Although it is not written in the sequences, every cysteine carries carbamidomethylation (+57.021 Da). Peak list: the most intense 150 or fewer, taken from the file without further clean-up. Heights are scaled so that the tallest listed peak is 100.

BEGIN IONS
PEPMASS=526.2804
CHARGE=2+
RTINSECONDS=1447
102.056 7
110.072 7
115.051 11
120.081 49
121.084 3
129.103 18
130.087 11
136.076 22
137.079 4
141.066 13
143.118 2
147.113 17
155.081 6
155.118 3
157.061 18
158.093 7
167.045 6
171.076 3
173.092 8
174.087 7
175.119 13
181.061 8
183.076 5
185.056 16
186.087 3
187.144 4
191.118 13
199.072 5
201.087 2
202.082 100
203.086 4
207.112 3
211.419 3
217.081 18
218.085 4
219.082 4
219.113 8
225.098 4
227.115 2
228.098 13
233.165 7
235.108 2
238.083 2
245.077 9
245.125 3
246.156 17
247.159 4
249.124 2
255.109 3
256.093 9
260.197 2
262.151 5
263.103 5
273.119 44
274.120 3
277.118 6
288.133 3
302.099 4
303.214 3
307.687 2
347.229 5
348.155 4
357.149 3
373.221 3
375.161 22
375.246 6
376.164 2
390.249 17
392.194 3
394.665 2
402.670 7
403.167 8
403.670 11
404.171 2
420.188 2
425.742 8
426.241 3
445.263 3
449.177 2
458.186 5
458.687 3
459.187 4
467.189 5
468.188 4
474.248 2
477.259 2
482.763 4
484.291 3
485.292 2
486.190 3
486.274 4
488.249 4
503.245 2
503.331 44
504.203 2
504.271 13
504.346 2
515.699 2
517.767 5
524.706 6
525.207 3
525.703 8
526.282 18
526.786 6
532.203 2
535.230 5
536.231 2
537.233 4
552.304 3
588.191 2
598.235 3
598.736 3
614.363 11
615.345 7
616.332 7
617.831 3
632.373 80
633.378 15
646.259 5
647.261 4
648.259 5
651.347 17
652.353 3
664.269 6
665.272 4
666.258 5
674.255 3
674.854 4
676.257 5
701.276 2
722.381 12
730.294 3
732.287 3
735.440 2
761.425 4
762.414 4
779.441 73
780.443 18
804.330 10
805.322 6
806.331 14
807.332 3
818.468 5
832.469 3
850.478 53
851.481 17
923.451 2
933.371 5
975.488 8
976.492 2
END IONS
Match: SNAFEISRK
Probability correct: 99%
Competing matches: n/a
PTMs: none
Chemical formula: C45H74N14O15
Theoretical neutral mass: 1050.5458 Da
Error: +0.4 ppm
Bond coverage: 8 of 8
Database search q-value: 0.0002
Protein match: Endonuclease MutS2 (mutS2, Q189Q3)
Measured neutral mass: 1050.546 Da
Explained peaks:
- imm E, 102.056
- imm F, 120.081
- imm F 13C, 121.084
- y1-H2O, 129.103
- y1-NH3, 130.087
- y1, 147.113
- int. NA-CO, 158.093
- a2, 174.087
- b2-NH3, 185.056
- int. NA, 186.087
- int. AF-CO, 191.118
- b2, 202.082
- b2 13C, 203.086
- int. AF, 219.113
- a3, 245.125
- int. FE-CO, 249.124
- b3-H2O, 255.109
- b3-NH3, 256.093
- b3, 273.119
- b3 13C, 274.120
- int. FE, 277.118
- y2, 303.214
- y5-H2O^2+, 307.687
- int. AFE, 348.155
- y3-NH3, 373.221
- y3, 390.249
- a4, 392.194
- b4, 420.188
- y7^2+, 425.742
- y7^2+ 13C, 426.241
- y8-NH3^2+, 474.248
- y8^2+, 482.763
- y4, 503.331
- precursor-NH3^2+, 517.767
- precursor^2+, 526.282
- precursor^2+ 13C, 526.786
- b5-NH3, 532.203
- y5-H2O, 614.363
- y5-NH3, 615.345
- y5, 632.373
- y5 13C, 633.378
- y6-H2O, 761.425
- y6-NH3, 762.414
- y6, 779.441
- y6 13C, 780.443
- y7-H2O, 832.469
- y7, 850.478
- y7 13C, 851.481

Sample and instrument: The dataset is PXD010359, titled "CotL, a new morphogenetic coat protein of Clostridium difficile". Derived from Clostridioides difficile 630. Sample conditions: strain: 630; material: spores; extract: total spore proteins, urea 8 M. The proteins were cleaved with trypsin. Peptides were fragmented with HCD and the spectra were recorded on Q Exactive HF.